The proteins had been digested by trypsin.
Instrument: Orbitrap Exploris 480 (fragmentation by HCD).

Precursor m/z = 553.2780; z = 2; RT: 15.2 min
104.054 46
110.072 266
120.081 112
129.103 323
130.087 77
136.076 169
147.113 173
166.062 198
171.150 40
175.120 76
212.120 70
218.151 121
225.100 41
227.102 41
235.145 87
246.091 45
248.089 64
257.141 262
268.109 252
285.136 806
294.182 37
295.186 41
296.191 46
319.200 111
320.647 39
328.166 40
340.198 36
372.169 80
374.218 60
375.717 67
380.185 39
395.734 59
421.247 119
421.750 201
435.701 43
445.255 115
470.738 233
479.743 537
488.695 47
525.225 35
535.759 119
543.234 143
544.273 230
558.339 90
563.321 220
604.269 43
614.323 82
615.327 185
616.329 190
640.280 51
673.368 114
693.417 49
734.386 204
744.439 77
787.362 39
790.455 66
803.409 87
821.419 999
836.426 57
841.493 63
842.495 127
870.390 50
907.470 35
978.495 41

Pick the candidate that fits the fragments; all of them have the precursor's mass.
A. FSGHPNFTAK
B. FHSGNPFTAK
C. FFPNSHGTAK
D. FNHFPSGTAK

B, FHSGNPFTAK. Matched b and y ions per candidate: 7 for A, 13 for B, 6 for C and 5 for D.

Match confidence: 99%
Marked peaks: y1 = 147.113 | y2 = 218.151 | y3 = 319.200 | y5 = 563.321 | y7 = 734.386 | y8 = 821.419 | y9 2+ = 479.743 | b2 = 285.136 | b3 = 372.169 | b5 = 543.234 | b6 = 640.280 | b6 2+ = 320.647 | b7 = 787.362 | y1-H2O = 129.103 | y1-NH3 = 130.087 | y8-H2O = 803.409 | y9-H2O 2+ = 470.738 | b5-H2O = 525.225 | b8-H2O = 870.390 | b8-H2O 2+ = 435.701 | a2 = 257.141 | precursor-H2O 2+ = 544.273 | int(HS) = 225.100 | imm(H) = 110.072 | imm(F) = 120.081